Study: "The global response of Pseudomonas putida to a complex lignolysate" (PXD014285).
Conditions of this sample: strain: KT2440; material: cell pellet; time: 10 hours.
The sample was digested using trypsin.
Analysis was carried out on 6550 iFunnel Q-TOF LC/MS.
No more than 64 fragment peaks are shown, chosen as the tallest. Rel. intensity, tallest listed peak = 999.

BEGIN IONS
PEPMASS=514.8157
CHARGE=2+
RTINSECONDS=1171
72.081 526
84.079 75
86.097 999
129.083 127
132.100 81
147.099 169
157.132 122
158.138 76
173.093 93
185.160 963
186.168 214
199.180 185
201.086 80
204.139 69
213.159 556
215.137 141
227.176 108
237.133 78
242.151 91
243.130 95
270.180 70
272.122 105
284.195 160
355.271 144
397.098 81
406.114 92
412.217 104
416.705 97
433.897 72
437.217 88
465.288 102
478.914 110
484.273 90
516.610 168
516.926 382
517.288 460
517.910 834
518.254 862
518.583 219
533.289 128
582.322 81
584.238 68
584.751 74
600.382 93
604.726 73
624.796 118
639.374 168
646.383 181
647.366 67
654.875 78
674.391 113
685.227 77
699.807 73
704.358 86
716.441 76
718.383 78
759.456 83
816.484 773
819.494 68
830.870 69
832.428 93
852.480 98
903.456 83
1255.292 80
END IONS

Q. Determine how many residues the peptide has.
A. A total of 10 residues.

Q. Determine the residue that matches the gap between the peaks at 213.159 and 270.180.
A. gap=57.021; residue=glycine (G); residue mass=57.021

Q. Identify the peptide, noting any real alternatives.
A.
1. VLGLIESGIK, almost certain

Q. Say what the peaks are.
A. 72.081 = immonium V, 84.079 = immonium K-NH3, 86.097 = immonium L/I, 213.159 = b2, 270.180 = b3, 284.195 = int LGL, 465.288 = y9²⁺, 533.289 = y5, 646.383 = y6, 759.456 = y7, 816.484 = y8